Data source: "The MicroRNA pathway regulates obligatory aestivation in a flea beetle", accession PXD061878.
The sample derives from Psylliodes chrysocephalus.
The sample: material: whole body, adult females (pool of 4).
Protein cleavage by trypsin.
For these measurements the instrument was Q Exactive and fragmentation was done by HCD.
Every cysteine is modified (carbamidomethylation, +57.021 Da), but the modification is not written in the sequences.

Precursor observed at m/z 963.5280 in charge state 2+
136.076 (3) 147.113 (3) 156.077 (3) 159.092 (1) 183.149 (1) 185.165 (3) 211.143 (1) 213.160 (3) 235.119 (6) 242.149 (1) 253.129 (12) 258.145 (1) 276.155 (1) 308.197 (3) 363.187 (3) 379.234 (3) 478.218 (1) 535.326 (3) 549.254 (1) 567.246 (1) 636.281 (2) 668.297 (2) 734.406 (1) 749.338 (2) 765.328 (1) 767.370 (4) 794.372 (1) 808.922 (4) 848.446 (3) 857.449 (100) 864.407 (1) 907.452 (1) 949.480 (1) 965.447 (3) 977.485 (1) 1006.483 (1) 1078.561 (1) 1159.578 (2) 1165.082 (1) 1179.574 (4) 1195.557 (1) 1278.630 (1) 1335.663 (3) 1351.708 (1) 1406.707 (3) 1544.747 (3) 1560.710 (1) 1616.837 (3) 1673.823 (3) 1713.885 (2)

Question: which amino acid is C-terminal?
Lysine, symbol K.

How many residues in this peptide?
A total of 19 residues.

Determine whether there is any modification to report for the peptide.
No, there is none to report.

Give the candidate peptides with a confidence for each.
1) VIPPLAGVTITVESADSEK (prob. 0.99)

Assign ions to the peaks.
ion	m/z
y(1)	147.113
internal IP-CO	183.149
a(2)	185.165
internal IP	211.143
b(2)	213.160
internal LAG	242.149
y(2)-H2O	258.145
y(2)	276.155
internal IPP	308.197
y(3)	363.187
internal PPLA	379.234
y(4)	478.218
internal PPLAGV	535.326
y(5)	549.254
y(6)	636.281
y(7)	765.328
y(16)++	808.922
y(17)-H2O++	848.446
y(17)++	857.449
y(8)	864.407
y(9)	965.447
y(11)	1179.574
y(12)	1278.630
y(13)	1335.663
y(14)	1406.707
y(16)	1616.837
y(17)	1713.885

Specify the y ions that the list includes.
y1, y2, y3, y4, y5, y6, y7, y8, y9, y11, y12, y13, y14, y16 and y17.

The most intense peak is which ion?
mz=857.449; ion=y(17)++; description=the last 17 residues (PPLAGVTITVESADSEK), charge 2+

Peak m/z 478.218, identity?
The peak at m/z 478.218 is y(4): the last 4 residues (DSEK), charge 1+.